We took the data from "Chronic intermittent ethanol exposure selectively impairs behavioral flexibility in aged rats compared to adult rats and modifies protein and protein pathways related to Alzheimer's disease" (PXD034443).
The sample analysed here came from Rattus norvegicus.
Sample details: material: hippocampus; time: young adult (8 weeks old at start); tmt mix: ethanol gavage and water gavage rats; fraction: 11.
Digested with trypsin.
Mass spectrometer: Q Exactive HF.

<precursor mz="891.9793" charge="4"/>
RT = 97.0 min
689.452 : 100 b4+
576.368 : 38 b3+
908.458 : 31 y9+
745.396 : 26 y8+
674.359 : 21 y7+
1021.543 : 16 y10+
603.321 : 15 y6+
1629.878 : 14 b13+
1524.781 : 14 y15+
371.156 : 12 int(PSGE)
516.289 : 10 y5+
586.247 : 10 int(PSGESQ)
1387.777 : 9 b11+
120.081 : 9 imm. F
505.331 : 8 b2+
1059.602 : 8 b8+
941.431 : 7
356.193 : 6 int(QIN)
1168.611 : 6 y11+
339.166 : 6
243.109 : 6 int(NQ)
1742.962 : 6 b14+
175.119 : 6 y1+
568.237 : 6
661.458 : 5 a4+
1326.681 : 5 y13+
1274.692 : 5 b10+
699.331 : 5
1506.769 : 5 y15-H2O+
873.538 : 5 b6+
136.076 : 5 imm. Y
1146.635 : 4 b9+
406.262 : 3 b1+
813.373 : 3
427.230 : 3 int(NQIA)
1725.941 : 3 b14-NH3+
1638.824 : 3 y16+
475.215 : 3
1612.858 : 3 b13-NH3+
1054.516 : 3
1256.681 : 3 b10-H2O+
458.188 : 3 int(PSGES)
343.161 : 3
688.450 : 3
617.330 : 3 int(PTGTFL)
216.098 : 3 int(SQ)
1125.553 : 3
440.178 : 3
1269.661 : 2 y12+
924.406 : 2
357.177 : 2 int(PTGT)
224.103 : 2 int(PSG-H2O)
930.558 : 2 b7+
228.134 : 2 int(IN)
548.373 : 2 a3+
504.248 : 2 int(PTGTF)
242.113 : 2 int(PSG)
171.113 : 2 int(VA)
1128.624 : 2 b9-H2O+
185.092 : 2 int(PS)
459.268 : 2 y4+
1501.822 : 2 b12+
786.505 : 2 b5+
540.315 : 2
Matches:
1. [TMTpro]-TVAIPSGESQINQIALNPTGTFLYAASGNAVR	near certain, 99%
Elemental formula: C151[13C]7H255N41[15N]2O50; Calculated mass: 3563.8909 Da; Explained intensity: 91%; Bond coverage: 27 of 31; Protein's organism: Rattus norvegicus; Neutral mass: 3563.888 Da; Order taken from the database: A15-L16, P18-T19, N29-V31